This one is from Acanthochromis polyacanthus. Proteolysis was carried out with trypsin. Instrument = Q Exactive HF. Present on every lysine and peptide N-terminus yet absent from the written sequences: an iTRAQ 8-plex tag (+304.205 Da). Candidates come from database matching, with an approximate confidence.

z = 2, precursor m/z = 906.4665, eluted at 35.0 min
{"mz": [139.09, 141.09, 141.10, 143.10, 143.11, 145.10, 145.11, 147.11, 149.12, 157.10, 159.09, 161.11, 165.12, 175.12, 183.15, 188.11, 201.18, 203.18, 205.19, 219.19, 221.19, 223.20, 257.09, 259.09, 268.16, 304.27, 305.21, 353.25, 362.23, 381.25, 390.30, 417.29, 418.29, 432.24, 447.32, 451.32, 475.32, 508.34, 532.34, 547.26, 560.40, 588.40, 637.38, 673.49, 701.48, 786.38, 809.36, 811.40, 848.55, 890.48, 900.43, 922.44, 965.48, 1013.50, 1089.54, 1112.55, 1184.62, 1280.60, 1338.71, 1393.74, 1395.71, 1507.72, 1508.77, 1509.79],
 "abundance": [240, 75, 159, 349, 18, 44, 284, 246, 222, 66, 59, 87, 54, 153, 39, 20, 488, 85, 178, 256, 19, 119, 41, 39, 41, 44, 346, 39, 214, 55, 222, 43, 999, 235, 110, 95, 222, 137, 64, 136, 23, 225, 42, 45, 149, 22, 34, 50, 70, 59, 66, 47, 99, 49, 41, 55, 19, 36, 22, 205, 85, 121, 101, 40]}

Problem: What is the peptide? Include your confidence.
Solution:
  LNTQEIFDDWAR - near certain, 99%

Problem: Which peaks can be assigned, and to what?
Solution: y1 at 175.12; y3 at 432.24; y4 at 547.26; y6 at 809.36; y7 at 922.44; y10 at 1280.60; b1 at 418.29; b2 at 532.34; b5 at 890.48; a1 at 390.30; immonium W at 159.09; whole tag at 305.21